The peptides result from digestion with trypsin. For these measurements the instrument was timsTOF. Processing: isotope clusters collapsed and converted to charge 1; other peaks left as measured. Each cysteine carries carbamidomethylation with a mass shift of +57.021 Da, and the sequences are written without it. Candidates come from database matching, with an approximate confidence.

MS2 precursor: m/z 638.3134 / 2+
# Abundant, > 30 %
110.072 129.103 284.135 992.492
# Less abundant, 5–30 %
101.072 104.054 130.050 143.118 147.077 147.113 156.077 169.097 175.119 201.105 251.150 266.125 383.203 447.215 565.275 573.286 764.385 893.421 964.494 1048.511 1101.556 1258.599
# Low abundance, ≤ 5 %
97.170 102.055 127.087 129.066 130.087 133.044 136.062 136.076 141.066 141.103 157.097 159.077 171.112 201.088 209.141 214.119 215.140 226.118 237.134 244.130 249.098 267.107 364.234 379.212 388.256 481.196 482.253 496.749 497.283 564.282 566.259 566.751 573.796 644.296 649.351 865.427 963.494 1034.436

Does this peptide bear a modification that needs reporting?
No modifications to list.

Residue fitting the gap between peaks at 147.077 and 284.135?
It works out to 137.058, which fits histidine (H) (residue mass 137.059).

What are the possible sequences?
RNQLHDEVHQ (confidence 0.98)

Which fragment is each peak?
Q immonium = 101.072, E immonium = 102.055, H immonium = 110.072, y1-H2O = 129.066, y1-NH3 = 130.050, y1 = 147.077, int VH-CO = 209.141, int VH = 237.134, int LH = 251.150, y2-H2O = 266.125, y2-NH3 = 267.107, y2 = 284.135, int QLH = 379.212, y3 = 383.203, b7++ = 447.215, b8++ = 496.749, b9++ = 565.275, b5 = 649.351, b6 = 764.385, a7 = 865.427, b7 = 893.421, a8 = 964.494, b8 = 992.492

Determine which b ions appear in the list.
b5, b6, b7, b8 and b9.

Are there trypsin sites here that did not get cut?
Uncut after R1; total 1.

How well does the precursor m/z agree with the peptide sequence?
The deviation from the calculated m/z of 638.3131 is +0.5 ppm.